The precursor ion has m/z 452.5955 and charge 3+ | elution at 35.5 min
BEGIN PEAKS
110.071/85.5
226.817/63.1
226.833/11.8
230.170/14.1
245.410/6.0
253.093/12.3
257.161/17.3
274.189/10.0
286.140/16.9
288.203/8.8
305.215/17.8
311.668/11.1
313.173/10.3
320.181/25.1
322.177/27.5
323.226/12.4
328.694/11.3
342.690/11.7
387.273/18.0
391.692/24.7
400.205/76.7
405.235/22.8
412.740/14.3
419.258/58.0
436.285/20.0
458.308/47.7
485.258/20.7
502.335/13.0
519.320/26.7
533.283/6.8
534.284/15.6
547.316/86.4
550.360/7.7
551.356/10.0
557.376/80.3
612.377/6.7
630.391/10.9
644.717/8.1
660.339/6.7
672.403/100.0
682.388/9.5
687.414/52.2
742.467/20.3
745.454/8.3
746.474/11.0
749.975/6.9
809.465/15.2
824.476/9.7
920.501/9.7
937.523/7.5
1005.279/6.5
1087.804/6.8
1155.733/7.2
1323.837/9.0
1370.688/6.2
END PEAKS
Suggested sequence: (+304.21)-NQHDVAIVR, 99%
Calculated mass: 1354.7642 Da | Intensity explained: 62% | Backbone bonds with an ion: 7 of 8 | Measured neutral mass: 1354.765 Da | Cleavage: one end was not made by the enzyme
Fragment matches: 274.189 = y2 | 387.273 = y3 | 458.308 = y4 | 557.376 = y5 | 672.403 = y6 | 809.465 = y7 | 405.235 = y7^2 | 937.523 = y8 | 419.258 = b1 | 547.316 = b2 | 342.690 = b3^2 | 400.205 = b4^2 | 485.258 = b6^2 | 257.161 = y2-NH3 | 920.501 = y8-NH3 | 391.692 = b4-NH3^2 | 533.283 = b7-NH3^2 | 519.320 = a2 | 253.093 = int(HD) | 286.140 = int(DVA) | 110.071 = imm H | 305.215 = intact tag

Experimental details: Proteolysis: trypsin. Acquisition was done on Orbitrap Fusion Lumos.